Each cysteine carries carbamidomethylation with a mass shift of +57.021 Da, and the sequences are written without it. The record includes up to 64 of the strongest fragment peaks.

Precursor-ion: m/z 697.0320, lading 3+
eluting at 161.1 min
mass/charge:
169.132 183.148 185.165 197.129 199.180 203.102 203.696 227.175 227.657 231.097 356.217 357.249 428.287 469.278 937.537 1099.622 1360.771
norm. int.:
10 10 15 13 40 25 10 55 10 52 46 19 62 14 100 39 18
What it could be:
1) TELGDDVFIGSNNSLVAPLK (confidence 60%)
2) another sequence or form (confidence 40%)
Labelled peaks: 357.25 [y3]; 428.29 [y4]; 1099.62 [y11]; 231.10 [b2]; 937.54 [y9-H2O]; 469.28 [y9-H2O++]; 203.10 [a2]

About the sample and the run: Organism(s): Pseudomonas aeruginosa PAO1. Recorded for this sample: material: cells; medium: M9 minimal medium; time: 16 h (mid-log phase). Digestion enzyme: trypsin. Acquired on Q Exactive.